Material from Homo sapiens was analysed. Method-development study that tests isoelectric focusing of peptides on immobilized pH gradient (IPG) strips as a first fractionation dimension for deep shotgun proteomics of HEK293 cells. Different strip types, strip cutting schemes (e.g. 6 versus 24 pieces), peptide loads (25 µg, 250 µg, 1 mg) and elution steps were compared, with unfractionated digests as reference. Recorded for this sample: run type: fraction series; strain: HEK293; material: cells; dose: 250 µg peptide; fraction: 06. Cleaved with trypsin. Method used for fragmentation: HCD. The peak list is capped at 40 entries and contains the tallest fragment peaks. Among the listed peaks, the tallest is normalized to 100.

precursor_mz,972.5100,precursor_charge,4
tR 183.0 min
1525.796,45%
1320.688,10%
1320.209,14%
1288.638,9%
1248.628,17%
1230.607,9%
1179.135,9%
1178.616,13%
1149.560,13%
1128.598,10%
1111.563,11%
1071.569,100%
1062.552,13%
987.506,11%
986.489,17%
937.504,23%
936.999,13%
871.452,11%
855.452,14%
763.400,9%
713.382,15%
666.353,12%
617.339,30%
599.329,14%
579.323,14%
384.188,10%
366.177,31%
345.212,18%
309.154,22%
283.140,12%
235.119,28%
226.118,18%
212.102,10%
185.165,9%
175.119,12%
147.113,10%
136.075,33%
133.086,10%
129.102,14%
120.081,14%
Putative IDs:
- LTGLEVQNMYVGPQTIPATPHLPGLFGSSTLSPHPTK isolated at M+1 [0.90]
PTMs: none | Calculated mass: 3885.0135 Da | Protein match: Probable ATP-dependent RNA helicase DHX34 (DHX34, Q14147) | Protein's organism: Homo sapiens | Neutral mass: 3886.011 Da (M+1 peak) | Order taken from the database: L1-N8, G12-Q14, T15-I16, P17-T19, P20-L22, P23-F26, G27-L31, P33-H34, P35-T36
Ions assigned:
1525.796,45% [y15]
1320.688,10% [?]
1320.209,14% [?]
1288.638,9% [b12-17]
1248.628,17% [b11]
1230.607,9% [b11-18]
1179.135,9% [?]
1178.616,13% [y23(2+)]
1149.560,13% [b10]
1128.598,10% [?]
1111.563,11% [y11]
1071.569,100% [y21(2+)]
1062.552,13% [y21-18(2+)]
987.506,11% [?]
986.489,17% [b9]
937.504,23% [y18(2+) 13C]
936.999,13% [y18(2+)]
871.452,11% [?]
855.452,14% [b8]
763.400,9% [y15(2+)]
713.382,15% [?]
666.353,12% [y6]
617.339,30% [PATPHL internal]
599.329,14% [?]
579.323,14% [y5]
384.188,10% [GPQT internal]
366.177,31% [?]
345.212,18% [y3]
309.154,22% [?]
283.140,12% [GPQ internal]
235.119,28% [PH internal]
226.118,18% [PQ internal]
212.102,10% [?]
185.165,9% [?]
175.119,12% [?]
147.113,10% [y1]
136.075,33% [immonium Y]
133.086,10% [?]
129.102,14% [y1-18]
120.081,14% [immonium F]